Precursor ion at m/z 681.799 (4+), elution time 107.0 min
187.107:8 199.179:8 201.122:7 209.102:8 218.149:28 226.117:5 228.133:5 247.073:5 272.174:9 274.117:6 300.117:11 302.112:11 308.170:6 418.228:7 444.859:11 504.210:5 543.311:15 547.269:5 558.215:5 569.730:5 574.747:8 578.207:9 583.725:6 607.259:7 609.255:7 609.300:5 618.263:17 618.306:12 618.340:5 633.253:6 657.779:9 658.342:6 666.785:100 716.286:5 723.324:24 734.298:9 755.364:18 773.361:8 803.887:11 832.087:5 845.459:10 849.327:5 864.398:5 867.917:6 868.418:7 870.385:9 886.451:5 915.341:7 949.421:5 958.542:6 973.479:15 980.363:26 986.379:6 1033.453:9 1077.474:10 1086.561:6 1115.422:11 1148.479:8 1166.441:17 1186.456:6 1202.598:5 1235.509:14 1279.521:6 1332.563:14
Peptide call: MDKEETMDWILPSDYDHAEAEAK (very strong)
Mods: none
Theoretical neutral mass: 2723.1731 Da
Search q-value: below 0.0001
Observed mass: 2723.167 Da
Order taken from the database: M1-D2, K3-E4, M7-D8, A20-E21, A22-K23
Peak assignments:
- 201.122: y2-NH3
- 209.102: internal HA
- 218.149: y2
- 247.073: b2
- 274.117: internal DW-CO
- 300.117: internal PSD
- 302.112: internal DW
- 418.228: y4
- 444.859: y12 3+
- 504.210: b4
- 547.269: y5
- 574.747: y10 2+
- 578.207: internal PSDYD
- 583.725: b9 2+
- 609.255: y11-H2O 2+
- 618.263: y11 2+
- 618.306: y6
- 633.253: b5
- 657.779: y12-H2O 2+
- 666.785: y12 2+
- 716.286: b6-H2O
- 723.324: y13 2+
- 734.298: b6
- 755.364: y7
- 864.398: y15-NH3 2+
- 870.385: y8
- 980.363: b8
- 1033.453: y9
- 1148.479: y10
- 1166.441: b9
- 1235.509: y11
- 1279.521: b10
- 1332.563: y12

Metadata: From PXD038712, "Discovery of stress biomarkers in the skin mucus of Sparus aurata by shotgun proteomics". The sample was prepared from Sparus aurata. Sample conditions: material: skin mucus; treatment: hypoxia. Protease: trypsin. MS/MS acquired on Q Exactive.